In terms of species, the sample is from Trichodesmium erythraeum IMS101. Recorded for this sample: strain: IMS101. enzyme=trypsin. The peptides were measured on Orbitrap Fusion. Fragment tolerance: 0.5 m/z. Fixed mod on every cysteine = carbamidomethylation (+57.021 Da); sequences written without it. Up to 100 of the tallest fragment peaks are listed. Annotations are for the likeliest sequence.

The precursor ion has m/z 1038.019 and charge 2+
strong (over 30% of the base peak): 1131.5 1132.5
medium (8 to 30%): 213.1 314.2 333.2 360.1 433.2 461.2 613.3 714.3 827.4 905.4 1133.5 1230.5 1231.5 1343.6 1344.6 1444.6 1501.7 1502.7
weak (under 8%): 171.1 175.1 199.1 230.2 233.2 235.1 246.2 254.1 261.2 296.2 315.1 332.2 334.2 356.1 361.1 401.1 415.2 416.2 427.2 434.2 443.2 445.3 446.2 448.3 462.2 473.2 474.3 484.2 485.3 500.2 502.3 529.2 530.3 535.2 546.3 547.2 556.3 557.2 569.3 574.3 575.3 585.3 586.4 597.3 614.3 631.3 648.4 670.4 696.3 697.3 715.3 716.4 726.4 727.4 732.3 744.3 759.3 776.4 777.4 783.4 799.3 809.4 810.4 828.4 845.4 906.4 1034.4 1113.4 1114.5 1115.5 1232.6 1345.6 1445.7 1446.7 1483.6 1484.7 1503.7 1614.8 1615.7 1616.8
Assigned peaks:
- 175.1: y1
- 246.2: y2
- 333.2: y3
- 448.3: y4
- 535.2: y5
- 648.4: y6
- 776.4: y7
- 905.4: y8
- 1034.4: y9
- 1131.5: y10
- 1230.5: y11
- 1343.6: y12
- 1444.6: y13
- 1501.7: y14
- 1614.8: y15
- 199.1: b2
- 314.2: b3
- 461.2: b4
- 574.3: b5
- 732.3: b7
- 845.4: b8
- 759.3: y7-NH3
- 1113.4: y10-H2O
- 1114.5: y10-NH3
- 1483.6: y14-H2O
- 1484.7: y14-NH3
- 296.2: b3-H2O
- 443.2: b4-H2O
- 556.3: b5-H2O
- 613.3: b6-H2O
- 714.3: b7-H2O
- 827.4: b8-H2O
- 171.1: a2
- 433.2: a4
- 546.3: a5
- 462.2: b4 isotope
- 575.3: b5 isotope
- 614.3: b6-H2O isotope
- 777.4: y7 isotope
- 906.4: y8 isotope
- 1115.5: y10-NH3 isotope
- 1132.5: y10 isotope
- 1231.5: y11 isotope
- 1445.7: y13 isotope
- 1502.7: y14 isotope
- 1615.7: y15 isotope
Assignment: TPDFLGTLVPEEQISDSAR, 99%
Modified residues: none; Formula: C90H143N23O33; Calculated monoisotopic mass: 2074.0219 Da; Intensity explained: 69%; From protein: Peptidase-like (Tery_0783, Q117X1); Position in protein: 142-160; Observed mass: 2074.023 Da; Order not fixed by the main ion series: T1-P2